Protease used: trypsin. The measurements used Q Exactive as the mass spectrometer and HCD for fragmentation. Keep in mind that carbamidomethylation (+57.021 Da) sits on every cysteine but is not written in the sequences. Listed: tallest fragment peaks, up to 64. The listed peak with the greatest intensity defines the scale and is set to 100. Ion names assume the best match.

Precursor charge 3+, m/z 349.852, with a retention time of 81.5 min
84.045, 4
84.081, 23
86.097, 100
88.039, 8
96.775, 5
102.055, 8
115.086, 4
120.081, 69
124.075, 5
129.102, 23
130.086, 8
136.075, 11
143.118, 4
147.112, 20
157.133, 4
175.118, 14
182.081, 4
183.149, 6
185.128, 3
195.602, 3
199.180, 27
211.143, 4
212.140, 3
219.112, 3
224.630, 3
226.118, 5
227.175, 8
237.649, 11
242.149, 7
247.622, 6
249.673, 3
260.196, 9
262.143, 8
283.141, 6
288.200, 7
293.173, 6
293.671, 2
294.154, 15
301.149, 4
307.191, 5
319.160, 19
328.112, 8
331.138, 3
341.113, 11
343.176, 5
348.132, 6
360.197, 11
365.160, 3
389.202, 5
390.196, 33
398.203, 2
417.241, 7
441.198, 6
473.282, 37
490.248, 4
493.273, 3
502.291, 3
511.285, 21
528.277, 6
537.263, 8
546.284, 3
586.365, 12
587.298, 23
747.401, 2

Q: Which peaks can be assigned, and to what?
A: 84.081 imm. K-NH3 | 86.097 imm. L/I | 88.039 a(1)+ | 120.081 imm. F | 129.102 y(1)-H2O+ | 130.086 y(1)-NH3+ | 147.112 y(1)+ | 183.149 internal PL-CO | 195.602 y(4)++ | 211.143 internal PL | 219.112 internal FA | 283.141 b(3)-H2O+ | 301.149 b(3)+ | 319.160 y(3)+ | 390.196 y(4)+ | 398.203 b(4)+ | 493.273 b(5)-H2O+ | 511.285 b(5)+ | 537.263 y(5)+ | 747.401 y(7)+

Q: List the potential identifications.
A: DGKPLFAGDK [very strong, 99%]